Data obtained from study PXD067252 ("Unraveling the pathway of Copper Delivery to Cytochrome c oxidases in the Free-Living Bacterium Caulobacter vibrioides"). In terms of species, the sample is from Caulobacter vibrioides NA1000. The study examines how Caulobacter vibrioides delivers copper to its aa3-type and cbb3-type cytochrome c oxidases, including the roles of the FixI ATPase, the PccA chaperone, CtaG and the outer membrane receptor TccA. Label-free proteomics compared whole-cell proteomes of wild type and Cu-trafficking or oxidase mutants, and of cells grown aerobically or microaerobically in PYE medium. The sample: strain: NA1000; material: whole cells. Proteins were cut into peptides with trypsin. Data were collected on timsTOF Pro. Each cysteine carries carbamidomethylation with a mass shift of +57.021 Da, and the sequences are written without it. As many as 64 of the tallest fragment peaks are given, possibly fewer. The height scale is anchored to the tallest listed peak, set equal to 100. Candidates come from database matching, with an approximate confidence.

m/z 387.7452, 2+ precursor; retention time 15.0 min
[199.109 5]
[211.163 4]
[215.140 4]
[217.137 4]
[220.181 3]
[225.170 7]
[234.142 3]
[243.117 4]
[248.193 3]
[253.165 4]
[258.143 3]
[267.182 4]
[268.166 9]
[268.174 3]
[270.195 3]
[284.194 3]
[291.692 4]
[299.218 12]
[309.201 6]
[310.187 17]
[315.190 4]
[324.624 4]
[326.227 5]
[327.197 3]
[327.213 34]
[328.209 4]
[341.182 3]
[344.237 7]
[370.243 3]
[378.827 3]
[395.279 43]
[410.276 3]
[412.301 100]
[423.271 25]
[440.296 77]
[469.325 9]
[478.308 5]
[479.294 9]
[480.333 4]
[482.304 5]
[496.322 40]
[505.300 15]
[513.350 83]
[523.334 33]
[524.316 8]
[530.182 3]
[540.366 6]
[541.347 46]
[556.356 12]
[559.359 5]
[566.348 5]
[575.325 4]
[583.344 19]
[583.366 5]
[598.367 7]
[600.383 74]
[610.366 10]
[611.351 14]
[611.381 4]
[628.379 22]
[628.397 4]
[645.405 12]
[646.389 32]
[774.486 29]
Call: RLGITSK
Confidence: 0.98
Chemical formula: C33H63N11O10
Theoretical neutral mass: 773.4759 Da
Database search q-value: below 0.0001
Precursor neutral mass: 773.476 Da
Stretches of unproven order: R1-L2
Explained peaks:
m/z 234.142: y2 +SK
m/z 505.300: y5 +GIT
m/z 270.195: b2 +RL
m/z 327.213: b3 +G
m/z 440.296: b4 +I
m/z 541.347: b5 +T
m/z 628.379: b6 +S
m/z 600.383: y6-H2O
m/z 253.165: b2-NH3
m/z 309.201: b3-H2O
m/z 310.187: b3-NH3
m/z 423.271: b4-NH3
m/z 523.334: b5-H2O
m/z 524.316: b5-NH3
m/z 610.366: b6-H2O
m/z 611.351: b6-NH3
m/z 299.218: a3
m/z 412.301: a4
m/z 513.350: a5
m/z 774.486: precursor
m/z 215.140: int. IT